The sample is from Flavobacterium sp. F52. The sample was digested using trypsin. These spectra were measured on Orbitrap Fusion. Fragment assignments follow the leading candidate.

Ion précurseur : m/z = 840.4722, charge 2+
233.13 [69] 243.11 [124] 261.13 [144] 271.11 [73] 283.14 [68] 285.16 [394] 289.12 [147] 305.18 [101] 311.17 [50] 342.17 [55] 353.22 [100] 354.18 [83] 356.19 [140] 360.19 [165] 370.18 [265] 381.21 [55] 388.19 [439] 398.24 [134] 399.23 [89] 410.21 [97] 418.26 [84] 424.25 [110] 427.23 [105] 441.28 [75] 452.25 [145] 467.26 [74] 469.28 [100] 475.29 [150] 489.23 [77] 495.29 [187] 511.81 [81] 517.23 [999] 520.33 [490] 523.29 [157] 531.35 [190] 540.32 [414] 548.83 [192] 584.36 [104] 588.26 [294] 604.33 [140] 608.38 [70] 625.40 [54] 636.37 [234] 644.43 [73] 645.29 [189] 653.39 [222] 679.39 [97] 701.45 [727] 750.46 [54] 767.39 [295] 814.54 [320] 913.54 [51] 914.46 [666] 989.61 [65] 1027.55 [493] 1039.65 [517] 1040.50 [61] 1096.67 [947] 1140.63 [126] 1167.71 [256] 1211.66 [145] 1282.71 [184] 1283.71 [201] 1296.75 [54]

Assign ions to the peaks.
475.29 y4
604.33 y5
767.39 y6
914.46 y7
1027.55 y8
1140.63 y9
1211.66 y10
1282.71 y11
285.16 b3
398.24 b4
469.28 b5
540.32 b6
653.39 b7
913.54 b9
381.21 b4-NH3
452.25 b5-NH3
523.29 b6-NH3
636.37 b7-NH3
441.28 a5
625.40 a7
1283.71 y11 13C

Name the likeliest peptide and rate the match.
GNLIAAILFYENTLK (firm, 98%)